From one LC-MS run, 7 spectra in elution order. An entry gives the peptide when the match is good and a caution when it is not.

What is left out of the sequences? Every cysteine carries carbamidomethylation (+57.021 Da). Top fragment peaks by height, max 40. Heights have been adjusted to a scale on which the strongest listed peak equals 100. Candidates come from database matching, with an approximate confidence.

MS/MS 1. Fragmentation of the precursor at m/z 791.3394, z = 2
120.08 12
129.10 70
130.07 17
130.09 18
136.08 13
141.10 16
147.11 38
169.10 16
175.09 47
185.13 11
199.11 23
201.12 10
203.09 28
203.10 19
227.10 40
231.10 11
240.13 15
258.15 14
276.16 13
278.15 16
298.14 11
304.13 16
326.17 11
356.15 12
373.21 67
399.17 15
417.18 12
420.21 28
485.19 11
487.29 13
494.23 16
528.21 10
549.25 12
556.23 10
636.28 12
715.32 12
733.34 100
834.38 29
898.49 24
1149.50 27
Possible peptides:
* MATEE[Dehydrated]GFTPSEGSEK: medium
* MATE[Dehydrated]EGFTPSEGSEK: very low
Too few site-determining ions to place the modification firmly.
Peak labels under the best match: imm F 120.08 | y1-H2O 129.10 | y1-NH3 130.09 | y1 147.11 | a2 175.09 | int TP 199.11 | b2 203.09 | int TE-CO 203.10 | int TE 231.10 | y2-H2O 258.15 | y2 276.16 | b3 304.13 | int E[Dehydrated]GFT 417.18 | y4 420.21 | y5 549.25 | y6 636.28 | y7-H2O 715.32 | y7 733.34 | y8 834.38 | y11 1149.50

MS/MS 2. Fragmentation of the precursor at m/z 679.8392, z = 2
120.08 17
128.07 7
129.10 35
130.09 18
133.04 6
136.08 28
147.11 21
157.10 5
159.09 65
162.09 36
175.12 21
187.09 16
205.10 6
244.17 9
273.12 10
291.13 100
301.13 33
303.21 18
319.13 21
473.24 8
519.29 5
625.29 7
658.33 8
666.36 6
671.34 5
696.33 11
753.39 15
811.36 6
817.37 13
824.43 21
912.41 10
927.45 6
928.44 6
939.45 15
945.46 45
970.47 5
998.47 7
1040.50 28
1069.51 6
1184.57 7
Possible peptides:
* GGWLPSRDEAE[Methyl]K: low
Peak labels: y1-H2O 129.10 | y1-NH3 130.09 | y1 147.11 | imm W 159.09 | b3 301.13 | y8 2+ 473.24 | y8-H2O 927.45 | y8-NH3 928.44 | y8 945.46 | a9 970.47 | b9 998.47 | b10 1069.51

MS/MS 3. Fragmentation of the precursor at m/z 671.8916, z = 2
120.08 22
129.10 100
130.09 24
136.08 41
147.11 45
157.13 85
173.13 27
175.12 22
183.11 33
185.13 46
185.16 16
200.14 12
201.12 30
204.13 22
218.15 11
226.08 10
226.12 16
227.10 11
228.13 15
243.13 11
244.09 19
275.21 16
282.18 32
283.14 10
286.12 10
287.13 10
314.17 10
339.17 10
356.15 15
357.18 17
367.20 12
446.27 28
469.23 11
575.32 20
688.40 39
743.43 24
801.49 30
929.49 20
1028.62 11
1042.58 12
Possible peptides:
* ALENLILEGNKK via the M+1 peak: high
Elemental formula: C59H104N16O19; Share of listed intensity explained: 50%
Peak labels: y1-H2O 129.10 | y1-NH3 130.09 | y1 147.11 | a2 157.13 | b2 185.13 | y2 275.21 | b3 314.17 | int LEN-H2O 339.17 | int LEN 357.18 | y4 446.27 | y5 575.32 | y6 688.40 | y7 801.49 | y9 1028.62

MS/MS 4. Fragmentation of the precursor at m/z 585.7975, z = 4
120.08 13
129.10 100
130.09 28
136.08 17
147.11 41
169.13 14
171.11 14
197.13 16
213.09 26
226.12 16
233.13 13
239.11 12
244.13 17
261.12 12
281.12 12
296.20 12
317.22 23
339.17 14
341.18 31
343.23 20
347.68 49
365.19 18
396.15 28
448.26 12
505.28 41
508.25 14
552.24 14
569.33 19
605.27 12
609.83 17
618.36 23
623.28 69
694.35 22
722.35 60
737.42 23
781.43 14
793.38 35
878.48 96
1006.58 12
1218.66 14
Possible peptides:
* AGVHE[Methyl]DVAAGSNPDKPYLGMGLK: fairly high
Elemental formula: C102H162N28O33S; Share of listed intensity explained: 75%
Peak labels: y1-H2O 129.10 | y1-NH3 130.09 | imm Y 136.08 | y1 147.11 | int VA 171.11 | int PD 213.09 | int PY-CO 233.13 | int DK 244.13 | int PY 261.12 | int HE[Methyl] 281.12 | y3 317.22 | int PDK 341.18 | int HE[Methyl]D 396.15 | y4 448.26 | y5 505.28 | b5 508.25 | b6-H2O 605.27 | y11 2+ 609.83 | y6 618.36 | b6 623.28 | b7 722.35 | y7 781.43 | b8 793.38 | y8 878.48 | y9 1006.58 | y11 1218.66

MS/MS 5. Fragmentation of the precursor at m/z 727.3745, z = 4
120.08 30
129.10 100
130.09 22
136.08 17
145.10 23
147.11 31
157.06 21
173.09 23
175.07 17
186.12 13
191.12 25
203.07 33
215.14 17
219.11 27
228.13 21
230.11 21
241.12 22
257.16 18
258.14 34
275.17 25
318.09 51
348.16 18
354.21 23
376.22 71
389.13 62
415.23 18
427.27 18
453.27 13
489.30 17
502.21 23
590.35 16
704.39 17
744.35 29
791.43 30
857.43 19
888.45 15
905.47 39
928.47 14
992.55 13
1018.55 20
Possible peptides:
* SDDAIKNLATATADGKDTVLNSNTITQK via the M+1 peak: high
Elemental formula: C120H205N35O48; Share of listed intensity explained: 79%
Peak labels: y1-H2O 129.10 | y1-NH3 130.09 | int AT-CO 145.10 | y1 147.11 | int AT 173.09 | a2 175.07 | int GK 186.12 | b2 203.07 | int TI 215.14 | int NL 228.13 | int TQ 230.11 | y2-H2O 257.16 | y2-NH3 258.14 | y2 275.17 | b3 318.09 | y3 376.22 | b4 389.13 | int AIKN 427.27 | y4 489.30 | b5 502.21 | y5 590.35 | y6 704.39 | b7 744.35 | y7 791.43 | b8 857.43 | y8-NH3 888.45 | y8 905.47 | b9 928.47 | y9 1018.55

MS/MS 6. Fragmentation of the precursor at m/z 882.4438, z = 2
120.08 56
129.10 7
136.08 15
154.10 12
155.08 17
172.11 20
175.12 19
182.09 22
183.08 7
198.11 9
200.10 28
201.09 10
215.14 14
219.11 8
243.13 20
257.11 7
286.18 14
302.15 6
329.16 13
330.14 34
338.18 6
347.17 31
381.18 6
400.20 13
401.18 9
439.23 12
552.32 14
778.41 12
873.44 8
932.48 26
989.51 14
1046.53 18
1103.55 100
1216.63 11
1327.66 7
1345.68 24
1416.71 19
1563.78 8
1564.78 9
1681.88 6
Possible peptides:
* QAFAELGGGPGPELTYR via the M+1 peak: high
Elemental formula: C79H119N21O25; Share of listed intensity explained: 90%
Peak labels: imm F 120.08 | imm Y 136.08 | int GP 155.08 | a2 172.11 | y1 175.12 | b2-H2O 182.09 | b2-NH3 183.08 | b2 200.10 | int AE 201.09 | int LT 215.14 | int AF 219.11 | int EL 243.13 | b3-H2O 329.16 | b3-NH3 330.14 | y2 338.18 | b3 347.17 | int PGPE 381.18 | b4-H2O 400.20 | b4-NH3 401.18 | y3 439.23 | y4 552.32 | y6 778.41 | y8 932.48 | y9 989.51 | y10 1046.53 | y11 1103.55 | y12 1216.63 | y13-H2O 1327.66 | y13 1345.68 | y14 1416.71 | y15 1563.78 | y15 isotope 1564.78

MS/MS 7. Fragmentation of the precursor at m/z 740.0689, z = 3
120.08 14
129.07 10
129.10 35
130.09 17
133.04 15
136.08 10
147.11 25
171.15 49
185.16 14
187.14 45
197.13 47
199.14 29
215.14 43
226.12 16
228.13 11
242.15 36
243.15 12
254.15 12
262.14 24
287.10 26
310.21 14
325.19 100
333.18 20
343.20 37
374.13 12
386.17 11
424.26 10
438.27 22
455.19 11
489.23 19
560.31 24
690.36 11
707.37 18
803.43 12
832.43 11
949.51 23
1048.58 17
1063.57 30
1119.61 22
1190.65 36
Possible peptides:
* GALTIVGGGDSVAAVNKFNLADK via the M+1 peak: high
Elemental formula: C97H161N27O32; Share of listed intensity explained: 70%
Peak labels: imm F 120.08 | b2 129.07 | y1-H2O 129.10 | y1-NH3 130.09 | y1 147.11 | int LT-CO 187.14 | int LT-H2O 197.13 | int LT 215.14 | int NL 228.13 | b3 242.15 | int NK 243.15 | y2 262.14 | int GGGD 287.10 | b4-H2O 325.19 | y3 333.18 | b4 343.20 | b5-H2O 438.27 | y5 560.31 | y6 707.37 | y8 949.51 | y9 1048.58 | y10 1119.61 | y11 1190.65

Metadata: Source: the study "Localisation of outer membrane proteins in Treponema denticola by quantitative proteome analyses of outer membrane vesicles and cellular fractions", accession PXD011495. Species: Treponema denticola ATCC 35405. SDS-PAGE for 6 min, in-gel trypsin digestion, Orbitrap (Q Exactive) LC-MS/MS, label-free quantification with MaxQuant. Digest: trypsin. Measured on Q Exactive.